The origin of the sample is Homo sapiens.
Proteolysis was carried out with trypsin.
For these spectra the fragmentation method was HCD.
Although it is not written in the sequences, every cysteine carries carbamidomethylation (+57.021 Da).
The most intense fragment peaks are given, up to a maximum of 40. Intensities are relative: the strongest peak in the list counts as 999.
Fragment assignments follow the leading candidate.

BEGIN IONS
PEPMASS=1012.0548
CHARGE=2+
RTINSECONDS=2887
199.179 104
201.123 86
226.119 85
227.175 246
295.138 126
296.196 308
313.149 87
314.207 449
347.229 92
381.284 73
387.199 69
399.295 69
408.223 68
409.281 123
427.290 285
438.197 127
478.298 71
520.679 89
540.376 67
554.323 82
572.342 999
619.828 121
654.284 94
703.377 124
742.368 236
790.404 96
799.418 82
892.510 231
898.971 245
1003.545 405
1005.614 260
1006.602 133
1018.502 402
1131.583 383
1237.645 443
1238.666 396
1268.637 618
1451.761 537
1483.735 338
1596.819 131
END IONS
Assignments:
347.229	y3 +SLK
572.342	y5 +PQ
703.377	y6 +M
1018.502	y9 +NSN
1131.583	y10 +I
1268.637	y11 +H
1483.735	y13 +SQ
742.368	y13^2+
1596.819	y14 +L
898.971	y16^2+ +SI
227.175	b2 +IL
314.207	b3 +S
427.290	b4 +I
540.376	b5 +L
892.510	b8 +SQH
1005.614	b9 +I
1451.761	b13
554.323	y5-H2O
799.418	y7-H2O
790.404	y14-NH3^2+
296.196	b3-H2O
409.281	b4-H2O
199.179	a2
399.295	a4
1003.545	parent-NH3^2+
201.123	internal-LS
226.119	internal-PQ
295.138	internal-PQS-H2O
313.149	internal-PQS
Top candidate: ILSILSQHINSNMPQSLK
Certainty: 99%
Elemental formula: C88H151N25O27S
Error: +0.9 ppm
Matched intensity: 81%
From protein: MAX gene-associated protein (MGA, Q8IWI9)
Location: 1351-1368
Species: Homo sapiens